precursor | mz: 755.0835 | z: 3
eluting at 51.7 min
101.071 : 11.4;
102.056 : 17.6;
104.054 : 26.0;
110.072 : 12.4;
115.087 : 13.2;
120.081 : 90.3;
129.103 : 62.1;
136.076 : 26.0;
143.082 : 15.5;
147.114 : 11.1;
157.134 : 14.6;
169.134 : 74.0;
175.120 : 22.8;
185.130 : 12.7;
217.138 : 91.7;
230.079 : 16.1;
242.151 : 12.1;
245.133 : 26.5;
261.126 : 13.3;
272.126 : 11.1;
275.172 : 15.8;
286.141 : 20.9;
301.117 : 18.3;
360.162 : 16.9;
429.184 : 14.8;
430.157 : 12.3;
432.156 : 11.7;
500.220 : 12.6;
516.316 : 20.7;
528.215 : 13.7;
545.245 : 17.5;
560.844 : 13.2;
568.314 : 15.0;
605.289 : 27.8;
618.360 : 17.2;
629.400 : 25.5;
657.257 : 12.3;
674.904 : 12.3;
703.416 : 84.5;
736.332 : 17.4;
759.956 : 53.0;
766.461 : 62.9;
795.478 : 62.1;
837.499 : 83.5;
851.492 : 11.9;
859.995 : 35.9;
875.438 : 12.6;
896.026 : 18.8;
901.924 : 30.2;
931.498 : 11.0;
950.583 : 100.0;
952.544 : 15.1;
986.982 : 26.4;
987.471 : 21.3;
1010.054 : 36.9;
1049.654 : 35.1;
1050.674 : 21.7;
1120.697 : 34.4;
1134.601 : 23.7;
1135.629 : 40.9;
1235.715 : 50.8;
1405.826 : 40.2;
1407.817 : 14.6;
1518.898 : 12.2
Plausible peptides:
* LMDNAEALGLDAVLAHIEVLR | 99%
Modifications: none; Elemental formula: C99H167N27O31S; Monoisotopic mass: 2262.2042 Da; Backbone bonds with an ion: 16 of 20; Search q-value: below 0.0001; From protein: Type I secretion outer membrane protein, TolC family (DVU_1013, Q72DB6); Residues: 140-160; Organism: Nitratidesulfovibrio vulgaris; Observed mass: 2262.229 Da; Order not shown by the fragments: L1-M2, N4-A5, E18-L20
What each peak is:
950.583	y8
217.138	a2
703.416	y13++
837.499	y7
766.461	y6
795.478	y15++
759.956	y14++
1235.715	y11
1405.826	y13
1010.054	y19++
859.995	y16++
1049.654	y9
1120.697	y10
245.133	b2
104.054	imm M
629.400	y5
175.120	y1
286.141	internal-GLD
516.316	y4
301.117	internal-DNA
102.056	imm E
545.245	b5
618.360	y11++
360.162	b3
230.079	internal-DN
952.544	y18++
157.134	internal-AL-CO
528.215	b5-NH3
560.844	y10++
185.130	internal-AL
110.072	imm H
674.904	y12++
430.157	internal-DNAE
657.257	b6-NH3
1518.898	y14
242.151	internal-ALG
851.492	y16-NH3++
432.156	internal-MDNA
272.126	internal-AEA

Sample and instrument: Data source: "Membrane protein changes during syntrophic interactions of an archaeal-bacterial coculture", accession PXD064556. Species in the dataset: Nitratidesulfovibrio vulgaris str. Hildenborough and Methanococcus maripaludis S2. Sample conditions: material: whole cells; medium: CCMA medium, anaerobic, 37 °C; time: stationary phase. Protein cleavage by trypsin. The mass spectrometer used was Orbitrap Exploris 480, with HCD as the fragmentation method.